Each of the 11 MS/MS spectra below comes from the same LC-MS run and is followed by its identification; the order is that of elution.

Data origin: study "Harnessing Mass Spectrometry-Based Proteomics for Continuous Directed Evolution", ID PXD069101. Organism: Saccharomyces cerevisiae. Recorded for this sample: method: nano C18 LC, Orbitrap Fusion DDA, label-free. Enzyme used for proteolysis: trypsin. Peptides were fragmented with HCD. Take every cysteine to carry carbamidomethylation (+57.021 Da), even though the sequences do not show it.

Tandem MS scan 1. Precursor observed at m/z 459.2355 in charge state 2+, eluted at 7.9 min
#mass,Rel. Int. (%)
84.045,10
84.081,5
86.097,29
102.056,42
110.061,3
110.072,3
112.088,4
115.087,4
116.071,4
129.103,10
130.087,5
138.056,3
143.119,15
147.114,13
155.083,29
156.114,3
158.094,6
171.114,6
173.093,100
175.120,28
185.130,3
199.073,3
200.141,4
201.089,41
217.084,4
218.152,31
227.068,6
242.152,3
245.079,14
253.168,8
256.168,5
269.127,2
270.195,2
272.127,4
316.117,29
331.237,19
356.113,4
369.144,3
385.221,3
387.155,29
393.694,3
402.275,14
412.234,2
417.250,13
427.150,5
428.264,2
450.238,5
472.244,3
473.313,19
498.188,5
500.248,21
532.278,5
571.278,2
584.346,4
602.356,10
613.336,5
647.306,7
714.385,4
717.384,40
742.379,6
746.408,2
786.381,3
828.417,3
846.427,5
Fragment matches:
mz,ion
84.045,imm. E-H2O
84.081,imm. K-NH3
86.097,imm. L/I
102.056,imm. E
129.103,y1-H2O
130.087,y1-NH3
147.114,y1
173.093,a2
185.130,internal-AL
200.141,y2-H2O
201.089,b2
217.084,internal-ED-CO
218.152,y2
227.068,internal-ED-H2O
245.079,internal-ED
256.168,internal-AAL
272.127,internal-EAA
316.117,b3
331.237,y3
387.155,internal-DEAA
402.275,y4
427.150,b4-H2O
473.313,y5
498.188,b5-H2O
584.346,y6-H2O
602.356,y6
717.384,y7
828.417,y8-H2O
846.427,y8
Sequences that fit:
1. AEDEAALAK, probability 0.99

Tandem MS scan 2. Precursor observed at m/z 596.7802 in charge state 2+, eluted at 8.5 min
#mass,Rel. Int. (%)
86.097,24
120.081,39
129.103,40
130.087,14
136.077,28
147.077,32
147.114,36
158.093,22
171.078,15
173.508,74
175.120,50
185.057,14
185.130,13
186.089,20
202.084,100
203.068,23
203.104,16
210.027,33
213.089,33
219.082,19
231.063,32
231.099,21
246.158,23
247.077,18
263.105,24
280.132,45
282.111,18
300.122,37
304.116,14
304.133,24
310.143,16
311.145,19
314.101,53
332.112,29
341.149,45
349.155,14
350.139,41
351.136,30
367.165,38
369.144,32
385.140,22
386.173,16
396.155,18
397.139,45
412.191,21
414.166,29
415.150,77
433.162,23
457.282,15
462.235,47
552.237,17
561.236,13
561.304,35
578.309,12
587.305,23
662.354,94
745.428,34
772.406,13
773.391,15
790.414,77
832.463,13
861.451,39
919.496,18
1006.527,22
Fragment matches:
mz,ion
158.093,y1-NH3
175.120,y1
203.068,a2
231.063,b2
246.158,y2
304.116,a3
314.101,b3-H2O
332.112,b3
385.140,b4-H2O
462.235,y4
561.304,y5
662.354,y6
772.406,y7-H2O
773.391,y7-NH3
790.414,y7
861.451,y8
Sequences that fit:
1. DDTAQTVSEAR, probability 0.99

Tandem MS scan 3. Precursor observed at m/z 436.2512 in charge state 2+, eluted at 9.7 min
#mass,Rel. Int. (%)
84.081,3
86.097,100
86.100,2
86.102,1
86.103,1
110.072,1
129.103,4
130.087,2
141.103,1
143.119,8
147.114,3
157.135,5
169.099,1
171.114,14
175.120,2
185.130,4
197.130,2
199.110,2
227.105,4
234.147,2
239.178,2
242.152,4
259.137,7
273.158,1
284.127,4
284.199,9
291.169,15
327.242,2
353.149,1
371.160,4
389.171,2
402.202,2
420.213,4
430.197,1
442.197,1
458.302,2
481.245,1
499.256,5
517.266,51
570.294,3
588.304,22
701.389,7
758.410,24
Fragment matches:
mz,ion
84.081,imm. K-NH3
86.097,imm. L/I
129.103,y1-H2O
130.087,y1-NH3
141.103,internal-AP-CO
143.119,a2
147.114,y1
157.135,internal-LA-CO
169.099,internal-AP
171.114,b2
185.130,internal-LA
199.110,internal-PE-CO
227.105,internal-PE
234.147,y2
242.152,internal-GLA
259.137,y5++
273.158,y3-H2O
284.127,internal-PEG
284.199,b3
291.169,y3
371.160,internal-PEGS
402.202,y4-H2O
420.213,y4
499.256,y5-H2O
517.266,y5
570.294,y6-H2O
588.304,y6
701.389,y7
758.410,y8
Sequences that fit:
1. LGLAPEGSK, probability 0.99

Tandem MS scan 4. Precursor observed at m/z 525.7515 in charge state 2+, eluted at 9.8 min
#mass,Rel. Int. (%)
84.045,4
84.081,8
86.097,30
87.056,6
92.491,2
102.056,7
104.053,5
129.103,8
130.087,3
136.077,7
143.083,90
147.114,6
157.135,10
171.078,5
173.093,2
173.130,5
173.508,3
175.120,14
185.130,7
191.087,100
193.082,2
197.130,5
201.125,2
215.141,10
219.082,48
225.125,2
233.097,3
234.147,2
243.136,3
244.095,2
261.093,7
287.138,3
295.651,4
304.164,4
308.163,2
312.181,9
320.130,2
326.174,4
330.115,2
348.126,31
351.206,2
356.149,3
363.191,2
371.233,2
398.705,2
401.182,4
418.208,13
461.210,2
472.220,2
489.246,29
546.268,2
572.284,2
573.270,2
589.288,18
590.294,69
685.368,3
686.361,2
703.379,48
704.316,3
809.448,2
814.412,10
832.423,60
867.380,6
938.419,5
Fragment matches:
mz,ion
84.045,imm. E-H2O
86.097,imm. L/I
87.056,imm. N
102.056,imm. E
104.053,imm. M
173.093,internal-TA
175.120,y1
191.087,a2
197.130,internal-LT-H2O
215.141,internal-LT
219.082,b2
225.125,internal-EL-H2O
233.097,internal-ME-CO
243.136,internal-EL
244.095,internal-NE
261.093,internal-ME
287.138,y2-NH3
295.651,y5++
304.164,y2
320.130,a3
330.115,b3-H2O
348.126,b3
401.182,y3-NH3
418.208,y3
461.210,b4
472.220,y4-NH3
489.246,y4
572.284,y5-H2O
573.270,y5-NH3
590.294,y5
685.368,y6-H2O
703.379,y6
814.412,y7-H2O
832.423,y7
Sequences that fit:
1. SMELTANER, probability 0.99

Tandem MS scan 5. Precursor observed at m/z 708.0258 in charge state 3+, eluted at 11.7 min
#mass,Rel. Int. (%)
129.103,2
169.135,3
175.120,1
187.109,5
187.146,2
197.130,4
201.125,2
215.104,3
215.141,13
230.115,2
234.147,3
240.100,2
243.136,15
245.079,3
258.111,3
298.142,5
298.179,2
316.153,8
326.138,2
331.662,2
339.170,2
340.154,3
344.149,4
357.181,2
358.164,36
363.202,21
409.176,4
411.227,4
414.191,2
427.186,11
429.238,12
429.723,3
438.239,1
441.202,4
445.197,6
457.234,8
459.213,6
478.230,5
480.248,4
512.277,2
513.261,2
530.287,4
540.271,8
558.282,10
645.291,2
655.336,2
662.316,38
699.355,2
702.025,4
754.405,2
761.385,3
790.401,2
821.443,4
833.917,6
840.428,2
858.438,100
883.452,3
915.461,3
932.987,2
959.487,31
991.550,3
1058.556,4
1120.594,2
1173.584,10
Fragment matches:
mz,ion
129.103,y1-H2O
230.115,a2
234.147,y2
240.100,b2-H2O
258.111,b2
339.170,b3-H2O
340.154,b3-NH3
357.181,b3
411.227,y8++
438.239,b4-H2O
702.025,parent-H2O+++
790.401,y15++
821.443,y8
833.917,y16++
883.452,y17++
932.987,y18++
991.550,y10
1120.594,y11
Sequences that fit:
1. QEVVSTDDKEGLSATQTVSK, probability 0.90

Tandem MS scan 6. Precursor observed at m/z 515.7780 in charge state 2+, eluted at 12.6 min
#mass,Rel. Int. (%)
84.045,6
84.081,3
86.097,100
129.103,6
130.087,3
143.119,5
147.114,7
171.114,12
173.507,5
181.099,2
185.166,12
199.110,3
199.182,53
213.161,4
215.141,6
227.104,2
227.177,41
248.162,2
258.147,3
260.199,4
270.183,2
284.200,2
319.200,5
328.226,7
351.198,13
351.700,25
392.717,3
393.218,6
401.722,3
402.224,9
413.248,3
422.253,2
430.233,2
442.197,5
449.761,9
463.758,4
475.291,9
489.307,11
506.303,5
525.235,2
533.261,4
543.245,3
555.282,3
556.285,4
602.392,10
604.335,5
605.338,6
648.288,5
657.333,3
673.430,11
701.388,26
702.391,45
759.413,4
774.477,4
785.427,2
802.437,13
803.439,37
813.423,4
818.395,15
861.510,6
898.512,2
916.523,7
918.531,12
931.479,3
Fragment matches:
mz,ion
84.045,imm. E-H2O
84.081,imm. K-NH3
86.097,imm. L/I
129.103,y1-H2O
130.087,y1-NH3
147.114,y1
185.166,a2
213.161,b2
258.147,y2-H2O
270.183,b3
284.200,internal-LGI
533.261,y5
648.288,y6
818.395,y8
931.479,y9
Sequences that fit:
1. VLGIDAGEEK, probability 0.99

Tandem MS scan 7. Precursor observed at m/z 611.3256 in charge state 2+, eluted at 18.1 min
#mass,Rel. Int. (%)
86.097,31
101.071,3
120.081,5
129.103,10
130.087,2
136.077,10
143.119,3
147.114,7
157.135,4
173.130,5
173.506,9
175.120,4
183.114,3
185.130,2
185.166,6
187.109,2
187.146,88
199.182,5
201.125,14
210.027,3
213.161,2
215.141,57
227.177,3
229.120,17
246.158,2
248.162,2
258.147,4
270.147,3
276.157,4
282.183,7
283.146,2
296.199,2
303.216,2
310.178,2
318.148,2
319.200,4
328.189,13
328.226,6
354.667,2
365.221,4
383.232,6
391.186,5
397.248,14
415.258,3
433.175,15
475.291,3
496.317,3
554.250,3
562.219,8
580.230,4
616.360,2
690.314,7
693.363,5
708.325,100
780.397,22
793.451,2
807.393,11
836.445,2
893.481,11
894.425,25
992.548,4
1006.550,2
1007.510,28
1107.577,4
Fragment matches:
mz,ion
86.097,imm. L/I
129.103,y1-H2O
130.087,y1-NH3
136.077,imm. Y
147.114,y1
173.130,internal-LS-CO
183.114,internal-LS-H2O
187.109,internal-SV
187.146,a2
199.182,internal-LL-CO
201.125,internal-LS
215.141,b2
227.177,internal-LL
258.147,y2-H2O
276.157,y2
318.148,internal-PGY
328.226,b3
354.667,y6++
391.186,y3
397.248,b4-H2O
415.258,b4
433.175,internal-PGYD
496.317,b5-H2O
554.250,y4
562.219,internal-PGYDE
690.314,y6-H2O
708.325,y6
807.393,y7
894.425,y8
1007.510,y9
Sequences that fit:
1. TLLSVPGYDEK, probability 0.99

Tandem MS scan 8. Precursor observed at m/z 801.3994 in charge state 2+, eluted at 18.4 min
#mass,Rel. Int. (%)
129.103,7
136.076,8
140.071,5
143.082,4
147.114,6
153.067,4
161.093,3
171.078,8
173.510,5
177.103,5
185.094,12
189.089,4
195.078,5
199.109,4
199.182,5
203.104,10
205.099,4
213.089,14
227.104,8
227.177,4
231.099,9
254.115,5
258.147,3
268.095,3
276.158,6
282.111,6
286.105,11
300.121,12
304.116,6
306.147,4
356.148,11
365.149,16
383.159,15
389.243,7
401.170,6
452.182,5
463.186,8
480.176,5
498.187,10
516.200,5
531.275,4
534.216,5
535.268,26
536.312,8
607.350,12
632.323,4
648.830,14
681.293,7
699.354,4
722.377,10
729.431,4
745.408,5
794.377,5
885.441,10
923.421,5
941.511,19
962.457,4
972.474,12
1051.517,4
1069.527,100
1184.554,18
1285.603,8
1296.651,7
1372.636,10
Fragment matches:
mz,ion
129.103,y1-H2O
147.114,y1
177.103,a2
205.099,b2
306.147,b3
648.830,y12++
699.354,y13++
729.431,y7
941.511,y9
1296.651,y12
Sequences that fit:
1. GFTPEEPDGLNNALK, probability 0.90
Further peaks fit a co-eluting peptide: ETSTDPSYDAFLEK (2+), giving b2 231.099, y2 276.158, y3 389.243, y4 536.312, y5 607.350, y6 722.377, y7 885.441, y8 972.474, y9 1069.527, y10 1184.554, y11 1285.603, y12 1372.636

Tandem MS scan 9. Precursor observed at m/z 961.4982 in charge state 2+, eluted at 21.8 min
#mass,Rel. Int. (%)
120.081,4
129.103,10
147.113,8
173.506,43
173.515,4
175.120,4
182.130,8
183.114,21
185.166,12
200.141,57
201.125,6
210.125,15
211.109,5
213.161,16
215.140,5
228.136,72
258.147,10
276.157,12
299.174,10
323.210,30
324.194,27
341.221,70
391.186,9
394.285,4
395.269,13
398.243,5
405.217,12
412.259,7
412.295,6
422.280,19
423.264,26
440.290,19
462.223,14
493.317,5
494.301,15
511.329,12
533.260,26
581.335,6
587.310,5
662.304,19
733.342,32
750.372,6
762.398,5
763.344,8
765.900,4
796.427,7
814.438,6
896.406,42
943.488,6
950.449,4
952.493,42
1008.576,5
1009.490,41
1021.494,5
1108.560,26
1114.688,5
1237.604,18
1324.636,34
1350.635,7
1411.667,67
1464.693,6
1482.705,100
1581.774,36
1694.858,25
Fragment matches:
mz,ion
129.103,y1-H2O
147.113,y1
185.166,internal-VL-CO
200.141,a2
210.125,b2-H2O
211.109,b2-NH3
213.161,internal-VL
228.136,b2
258.147,y2-H2O
276.157,y2
323.210,b3-H2O
324.194,b3-NH3
341.221,b3
391.186,y3
412.295,a4
422.280,b4-H2O
423.264,b4-NH3
440.290,b4
462.223,y4
493.317,b5-H2O
494.301,b5-NH3
511.329,b5
533.260,y5
581.335,b6-NH3
662.304,y6
733.342,y7
796.427,b8-H2O
814.438,b8
896.406,y8
952.493,parent-H2O++
1008.576,b10-H2O
1009.490,y9
1108.560,y10
1237.604,y11
1324.636,y12
1411.667,y13
1464.693,y14-H2O
1482.705,y14
1581.774,y15
1694.858,y16
Sequences that fit:
1. QVLVASSEVLYAEAADEK, probability 0.99

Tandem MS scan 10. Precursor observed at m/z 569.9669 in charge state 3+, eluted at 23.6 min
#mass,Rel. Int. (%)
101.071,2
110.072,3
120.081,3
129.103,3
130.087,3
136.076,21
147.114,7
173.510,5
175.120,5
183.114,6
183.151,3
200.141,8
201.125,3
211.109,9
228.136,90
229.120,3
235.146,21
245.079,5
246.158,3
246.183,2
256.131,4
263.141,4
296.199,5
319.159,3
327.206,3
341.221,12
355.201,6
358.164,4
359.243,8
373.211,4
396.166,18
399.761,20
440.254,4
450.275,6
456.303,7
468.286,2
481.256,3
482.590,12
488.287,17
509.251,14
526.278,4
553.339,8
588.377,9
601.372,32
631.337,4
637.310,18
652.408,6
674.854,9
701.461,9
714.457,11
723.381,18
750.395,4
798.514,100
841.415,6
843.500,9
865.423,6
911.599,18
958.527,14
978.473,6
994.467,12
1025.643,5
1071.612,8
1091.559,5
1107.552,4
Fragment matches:
mz,ion
110.072,imm. H
120.081,imm. F
129.103,y1-H2O
130.087,y1-NH3
136.076,imm. Y
147.114,y1
235.146,a2
246.183,y2
263.141,b2
450.275,y4
482.590,y13+++
631.337,y11++
674.854,y12++
723.381,y13++
841.415,y7
978.473,y8
1091.559,y9
Sequences that fit:
1. VYPSAVLHFEDFGVK, probability 0.99

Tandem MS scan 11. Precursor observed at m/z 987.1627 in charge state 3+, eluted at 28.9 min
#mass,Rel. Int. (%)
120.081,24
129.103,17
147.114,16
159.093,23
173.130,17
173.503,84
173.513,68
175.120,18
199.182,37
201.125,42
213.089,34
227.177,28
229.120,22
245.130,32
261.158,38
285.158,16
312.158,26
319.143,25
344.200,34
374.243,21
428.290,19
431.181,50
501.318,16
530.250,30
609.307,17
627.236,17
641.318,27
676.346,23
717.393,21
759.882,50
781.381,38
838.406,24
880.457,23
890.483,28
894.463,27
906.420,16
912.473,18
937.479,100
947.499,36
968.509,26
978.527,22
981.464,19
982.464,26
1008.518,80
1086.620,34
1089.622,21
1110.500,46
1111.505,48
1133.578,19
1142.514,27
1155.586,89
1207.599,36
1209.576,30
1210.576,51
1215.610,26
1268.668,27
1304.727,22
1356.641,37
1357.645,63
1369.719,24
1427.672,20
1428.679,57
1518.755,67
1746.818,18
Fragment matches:
mz,ion
129.103,y1-H2O
147.114,y1
201.125,a2
229.120,b2
261.158,y2
312.158,internal-DVP
374.243,y3
431.181,b4
530.250,b5
641.318,internal-PLSDLD
759.882,y14++
890.483,y8
1207.599,y11
1209.576,b12-H2O
1215.610,y23++
1518.755,y14
Sequences that fit:
1. DLSDVPLSDLDGTIPDVSTESGQLMINK, probability 0.90